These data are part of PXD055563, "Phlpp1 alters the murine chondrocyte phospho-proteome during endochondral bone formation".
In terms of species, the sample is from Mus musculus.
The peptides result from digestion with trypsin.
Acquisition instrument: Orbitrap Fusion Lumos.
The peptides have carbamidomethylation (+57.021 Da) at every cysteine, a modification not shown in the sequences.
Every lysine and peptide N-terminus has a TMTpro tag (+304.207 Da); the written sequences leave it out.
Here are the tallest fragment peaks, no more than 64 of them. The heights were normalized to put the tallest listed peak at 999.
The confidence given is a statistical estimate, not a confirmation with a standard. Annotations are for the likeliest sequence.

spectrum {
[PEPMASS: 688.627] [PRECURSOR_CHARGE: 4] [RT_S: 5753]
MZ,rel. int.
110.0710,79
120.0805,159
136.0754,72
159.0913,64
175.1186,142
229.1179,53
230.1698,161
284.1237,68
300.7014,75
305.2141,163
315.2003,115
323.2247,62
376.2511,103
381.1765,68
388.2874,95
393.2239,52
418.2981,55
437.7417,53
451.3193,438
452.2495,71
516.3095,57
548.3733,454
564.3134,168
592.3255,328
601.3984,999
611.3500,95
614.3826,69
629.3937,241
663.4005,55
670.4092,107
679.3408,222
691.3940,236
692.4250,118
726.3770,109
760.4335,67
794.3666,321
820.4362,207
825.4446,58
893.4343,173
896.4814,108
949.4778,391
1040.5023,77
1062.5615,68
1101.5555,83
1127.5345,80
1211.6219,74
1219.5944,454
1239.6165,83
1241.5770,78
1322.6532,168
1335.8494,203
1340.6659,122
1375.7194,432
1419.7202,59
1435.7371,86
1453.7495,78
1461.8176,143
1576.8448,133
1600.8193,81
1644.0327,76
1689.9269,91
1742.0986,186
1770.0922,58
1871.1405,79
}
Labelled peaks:
451.3193 y1 +K
614.3826 y2 +Y
1461.8176 y7
1576.8448 y8 +D
1689.9269 y9 +L
376.2511 b1 +A
592.3255 b3 +SE
691.3940 b4 +V
820.4362 b5 +E
949.4778 b6 +E
1062.5615 b7 +I
663.4005 a4
136.0754 immonium Y
305.2141 tag ion
Candidates, best first:
#1 ASEVEEILDGNDEKYK | 99%
Modified residues: only the fixed ones | Formula: C102[13C]21H198N22[15N]6O41 | Monoisotopic mass: 2750.4796 Da | Bond coverage: 10 of 15 | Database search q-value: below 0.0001 | Source protein: SWI/SNF-related matrix-associated actin-dependent regulator of chromatin subfamily B member 1 (Smarcb1, Q9Z0H3) | Position in protein: 93-108 | Precursor neutral mass: 2750.479 Da | Order taken from the database: S2-E3, G10-K14